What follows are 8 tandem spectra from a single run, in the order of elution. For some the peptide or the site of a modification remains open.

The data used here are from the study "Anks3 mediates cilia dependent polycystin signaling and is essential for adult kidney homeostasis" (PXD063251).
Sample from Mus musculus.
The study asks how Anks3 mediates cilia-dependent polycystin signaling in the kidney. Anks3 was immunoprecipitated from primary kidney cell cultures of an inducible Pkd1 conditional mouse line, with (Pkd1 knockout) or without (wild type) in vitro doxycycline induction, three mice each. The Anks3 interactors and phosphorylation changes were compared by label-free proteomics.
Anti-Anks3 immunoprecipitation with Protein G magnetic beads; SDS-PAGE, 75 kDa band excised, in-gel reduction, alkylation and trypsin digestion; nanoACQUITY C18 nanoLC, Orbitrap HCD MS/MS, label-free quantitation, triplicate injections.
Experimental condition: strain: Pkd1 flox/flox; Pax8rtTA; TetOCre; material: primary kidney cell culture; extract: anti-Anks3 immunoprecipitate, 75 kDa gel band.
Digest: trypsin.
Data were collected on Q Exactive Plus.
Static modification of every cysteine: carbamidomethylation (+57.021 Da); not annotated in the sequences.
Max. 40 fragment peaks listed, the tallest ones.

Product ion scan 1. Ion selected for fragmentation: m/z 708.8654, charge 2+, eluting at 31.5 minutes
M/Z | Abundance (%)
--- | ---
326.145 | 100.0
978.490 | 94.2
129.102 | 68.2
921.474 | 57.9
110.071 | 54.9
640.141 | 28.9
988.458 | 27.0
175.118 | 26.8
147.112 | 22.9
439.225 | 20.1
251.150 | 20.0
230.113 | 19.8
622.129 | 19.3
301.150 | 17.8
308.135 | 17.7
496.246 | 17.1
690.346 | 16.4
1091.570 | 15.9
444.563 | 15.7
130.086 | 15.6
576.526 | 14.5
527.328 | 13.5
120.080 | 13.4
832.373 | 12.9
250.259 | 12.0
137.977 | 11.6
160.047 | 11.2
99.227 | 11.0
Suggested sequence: TSHLGPPEAAHATK
Probability correct: 0.90
Matched intensity: 67%
Annotation: 147.11 (y1 +K) | 921.47 (y9) | 978.49 (y10 +G) | 1091.57 (y11 +L) | 326.15 (b3 +TSH) | 439.23 (b4 +L) | 496.25 (b5 +G) | 690.35 (b7 +PP) | 129.10 (y1-H2O) | 130.09 (y1-NH3) | 308.14 (b3-H2O) | 251.15 (internal HL) | 110.07 (immonium H)

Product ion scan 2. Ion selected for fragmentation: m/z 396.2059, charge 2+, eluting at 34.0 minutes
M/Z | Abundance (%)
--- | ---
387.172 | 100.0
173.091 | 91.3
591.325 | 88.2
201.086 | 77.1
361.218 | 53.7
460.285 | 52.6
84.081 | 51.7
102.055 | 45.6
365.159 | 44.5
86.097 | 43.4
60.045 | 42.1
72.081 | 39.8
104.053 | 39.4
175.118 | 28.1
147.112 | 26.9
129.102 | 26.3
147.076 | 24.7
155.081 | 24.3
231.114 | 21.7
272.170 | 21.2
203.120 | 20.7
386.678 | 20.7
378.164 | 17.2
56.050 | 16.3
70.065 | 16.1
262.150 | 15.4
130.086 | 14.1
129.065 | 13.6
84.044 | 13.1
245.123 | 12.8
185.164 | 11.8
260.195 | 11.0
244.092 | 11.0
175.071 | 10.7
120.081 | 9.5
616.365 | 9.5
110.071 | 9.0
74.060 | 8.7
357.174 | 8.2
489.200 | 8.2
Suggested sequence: AEMVVSR
Probability correct: 0.99
Matched intensity: 53%
Annotation: 175.12 (y1 +R) | 262.15 (y2 +S) | 361.22 (y3 +V) | 460.29 (y4 +V) | 591.33 (y5 +M) | 201.09 (b2 +AE) | 245.12 (y2-NH3) | 173.09 (a2) | 203.12 (internal MV-CO) | 231.11 (internal MV) | 60.05 (immonium S) | 72.08 (immonium V) | 84.04 (immonium E-H2O) | 102.06 (immonium E) | 104.05 (immonium M)

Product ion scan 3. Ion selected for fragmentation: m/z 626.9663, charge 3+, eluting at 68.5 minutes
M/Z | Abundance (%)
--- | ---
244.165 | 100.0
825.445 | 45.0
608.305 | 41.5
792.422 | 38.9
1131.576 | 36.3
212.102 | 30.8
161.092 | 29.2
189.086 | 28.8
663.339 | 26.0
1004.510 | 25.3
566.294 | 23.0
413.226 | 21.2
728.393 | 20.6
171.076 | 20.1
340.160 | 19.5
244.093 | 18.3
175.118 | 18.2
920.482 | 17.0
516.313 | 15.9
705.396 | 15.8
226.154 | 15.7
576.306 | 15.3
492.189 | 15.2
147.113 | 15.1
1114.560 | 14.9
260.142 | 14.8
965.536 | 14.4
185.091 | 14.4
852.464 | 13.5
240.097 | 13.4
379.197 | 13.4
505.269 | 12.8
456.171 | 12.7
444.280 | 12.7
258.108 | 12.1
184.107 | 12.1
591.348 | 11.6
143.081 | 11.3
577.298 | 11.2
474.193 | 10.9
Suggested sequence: TSSTDQQPNQSNFSLPK
Probability correct: 0.99
Matched intensity: 55%
Annotation: 147.11 (y1 +K) | 244.17 (y2 +P) | 444.28 (y4 +SL) | 591.35 (y5 +F) | 705.40 (y6 +N) | 792.42 (y7 +S) | 920.48 (y8 +Q) | 1131.58 (y10 +PN) | 566.29 (y10++) | 189.09 (b2 +TS) | 492.19 (b5 +STD) | 226.15 (y2-H2O) | 171.08 (b2-H2O) | 258.11 (b3-H2O) | 161.09 (a2) | 184.11 (internal PN-CO) | 212.10 (internal PN) | 244.09 (internal DQ) | 340.16 (internal QPN)

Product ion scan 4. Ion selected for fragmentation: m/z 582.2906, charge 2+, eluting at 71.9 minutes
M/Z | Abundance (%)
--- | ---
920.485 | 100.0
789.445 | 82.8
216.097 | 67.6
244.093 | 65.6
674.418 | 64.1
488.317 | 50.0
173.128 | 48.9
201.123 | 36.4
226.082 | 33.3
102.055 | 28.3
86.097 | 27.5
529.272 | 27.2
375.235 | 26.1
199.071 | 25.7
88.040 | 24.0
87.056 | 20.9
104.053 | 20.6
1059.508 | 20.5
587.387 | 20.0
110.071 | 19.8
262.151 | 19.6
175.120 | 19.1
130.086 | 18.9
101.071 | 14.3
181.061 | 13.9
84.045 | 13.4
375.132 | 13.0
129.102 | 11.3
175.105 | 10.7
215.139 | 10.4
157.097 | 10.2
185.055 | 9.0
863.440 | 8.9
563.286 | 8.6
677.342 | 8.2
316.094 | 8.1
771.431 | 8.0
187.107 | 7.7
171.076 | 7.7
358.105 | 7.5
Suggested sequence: NEMDSVIISR
Probability correct: 0.99
Matched intensity: 78%
Annotation: 175.12 (y1 +R) | 262.15 (y2 +S) | 375.24 (y3 +I) | 488.32 (y4 +I) | 587.39 (y5 +V) | 674.42 (y6 +S) | 789.45 (y7 +D) | 920.49 (y8 +M) | 244.09 (b2 +NE) | 375.13 (b3 +M) | 771.43 (y7-H2O) | 226.08 (b2-H2O) | 358.11 (b3-NH3) | 87.06 (a1) | 216.10 (a2) | 173.13 (internal IS-CO) | 187.11 (internal SV) | 201.12 (internal IS) | 84.05 (immonium E-H2O) | 86.10 (immonium L/I) | 88.04 (immonium D) | 102.06 (immonium E) | 104.05 (immonium M)

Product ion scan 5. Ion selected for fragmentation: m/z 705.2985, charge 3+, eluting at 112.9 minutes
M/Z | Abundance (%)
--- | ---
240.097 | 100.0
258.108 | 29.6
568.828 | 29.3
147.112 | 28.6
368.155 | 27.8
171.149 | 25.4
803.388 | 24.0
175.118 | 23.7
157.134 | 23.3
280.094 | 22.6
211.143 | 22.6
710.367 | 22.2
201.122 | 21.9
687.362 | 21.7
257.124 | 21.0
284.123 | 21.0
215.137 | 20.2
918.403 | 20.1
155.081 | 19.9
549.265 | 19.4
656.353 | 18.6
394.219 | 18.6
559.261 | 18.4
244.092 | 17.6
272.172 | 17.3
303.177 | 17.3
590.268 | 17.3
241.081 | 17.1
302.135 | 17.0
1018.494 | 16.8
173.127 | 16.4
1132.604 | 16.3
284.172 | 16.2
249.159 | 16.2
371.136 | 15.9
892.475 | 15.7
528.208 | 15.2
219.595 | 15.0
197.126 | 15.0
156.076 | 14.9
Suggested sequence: EQQEMQQMYDMIM[+15.9949]QHK
Probability correct: 0.45
Could also be: EQQEMQQMYDM[+15.9949]IMQHK (prob. 0.40)
Annotation for the leading candidate: 147.11 (y1 +K) | 284.17 (y2 +H) | 559.26 (y4 +M[+15.9949]Q) | 803.39 (y6 +MI) | 918.40 (y7 +D) | 258.11 (b2 +EQ) | 394.22 (y3-H2O) | 240.10 (b2-H2O) | 241.08 (b2-NH3) | 368.16 (b3-H2O)

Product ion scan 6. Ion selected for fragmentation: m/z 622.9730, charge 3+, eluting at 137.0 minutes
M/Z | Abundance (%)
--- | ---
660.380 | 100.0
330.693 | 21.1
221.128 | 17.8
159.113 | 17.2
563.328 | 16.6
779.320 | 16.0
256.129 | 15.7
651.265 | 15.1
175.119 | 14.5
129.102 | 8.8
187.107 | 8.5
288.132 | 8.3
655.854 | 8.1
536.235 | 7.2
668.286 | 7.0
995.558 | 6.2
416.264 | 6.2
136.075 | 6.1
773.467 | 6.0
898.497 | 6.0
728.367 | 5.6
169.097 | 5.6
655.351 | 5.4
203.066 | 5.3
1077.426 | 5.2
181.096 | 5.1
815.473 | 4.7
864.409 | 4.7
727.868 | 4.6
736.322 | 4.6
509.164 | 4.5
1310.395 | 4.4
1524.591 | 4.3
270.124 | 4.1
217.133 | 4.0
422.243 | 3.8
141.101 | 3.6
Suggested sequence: EWPPPEDDQLPFGALR
Probability correct: 0.90
Matched intensity: 55%
Annotation: 175.12 (y1 +R) | 416.26 (y4 +GAL) | 563.33 (y5 +F) | 660.38 (y6 +P) | 330.69 (y6++) | 773.47 (y7 +L) | 727.87 (y13++) | 736.32 (b6) | 1077.43 (b9-NH3) | 288.13 (a2) | 536.24 (internal PPPED) | 651.27 (internal PPPEDD) | 728.37 (y13++ 13C)

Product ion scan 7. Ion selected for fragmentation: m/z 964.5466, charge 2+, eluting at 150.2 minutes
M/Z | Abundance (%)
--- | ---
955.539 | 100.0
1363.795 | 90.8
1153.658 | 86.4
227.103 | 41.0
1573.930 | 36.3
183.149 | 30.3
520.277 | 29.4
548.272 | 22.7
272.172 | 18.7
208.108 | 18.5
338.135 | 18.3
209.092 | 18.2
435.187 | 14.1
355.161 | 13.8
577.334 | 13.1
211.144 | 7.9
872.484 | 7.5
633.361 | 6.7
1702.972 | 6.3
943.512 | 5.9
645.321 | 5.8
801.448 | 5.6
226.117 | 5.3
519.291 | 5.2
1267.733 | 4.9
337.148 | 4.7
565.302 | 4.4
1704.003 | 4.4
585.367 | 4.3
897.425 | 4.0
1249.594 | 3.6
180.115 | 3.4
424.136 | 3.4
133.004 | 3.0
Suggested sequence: QPEPLPLPLAASETLVPR
Probability correct: 0.99
Matched intensity: 90%
Annotation: 272.17 (y2 +PR) | 585.37 (y5 +TLV) | 801.45 (y7 +SE) | 943.51 (y9 +AA) | 1153.66 (y11 +PL) | 577.33 (y11++) | 1363.80 (y13 +PL) | 1573.93 (y15 +PL) | 1702.97 (y16 +E) | 226.12 (b2 +QP) | 355.16 (b3 +E) | 565.30 (b5 +PL) | 872.48 (b8 +PLP) | 208.11 (b2-H2O) | 209.09 (b2-NH3) | 337.15 (b3-H2O) | 338.14 (b3-NH3) | 435.19 (b4-NH3) | 548.27 (b5-NH3) | 645.32 (b6-NH3) | 955.54 (precursor-H2O++) | 183.15 (internal PL-CO) | 211.14 (internal PL) | 227.10 (internal PE)

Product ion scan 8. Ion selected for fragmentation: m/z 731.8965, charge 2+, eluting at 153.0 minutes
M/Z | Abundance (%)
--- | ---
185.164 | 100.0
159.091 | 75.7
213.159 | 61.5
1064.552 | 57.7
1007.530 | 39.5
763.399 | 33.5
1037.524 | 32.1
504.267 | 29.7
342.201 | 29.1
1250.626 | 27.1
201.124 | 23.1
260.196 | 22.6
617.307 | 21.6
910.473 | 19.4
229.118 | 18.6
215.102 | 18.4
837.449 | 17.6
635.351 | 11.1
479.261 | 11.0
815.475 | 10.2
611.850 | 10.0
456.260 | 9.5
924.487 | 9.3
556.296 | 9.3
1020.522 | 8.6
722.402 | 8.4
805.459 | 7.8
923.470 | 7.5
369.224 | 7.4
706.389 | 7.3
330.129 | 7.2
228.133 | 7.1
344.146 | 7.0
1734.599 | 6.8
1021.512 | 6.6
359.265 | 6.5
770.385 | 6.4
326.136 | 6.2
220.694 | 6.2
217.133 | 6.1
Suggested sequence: VIWGPFGGGIFGQK
Probability correct: 0.99
Matched intensity: 62%
Annotation: 479.26 (y4) | 706.39 (y7 +GGI) | 763.40 (y8 +G) | 910.47 (y9 +F) | 1007.53 (y10 +P) | 504.27 (y10++) | 1064.55 (y11 +G) | 1250.63 (y12 +W) | 213.16 (b2 +VI) | 456.26 (b4 +WG) | 617.31 (y12-NH3++) | 185.16 (a2) | 228.13 (internal GGI) | 159.09 (immonium W)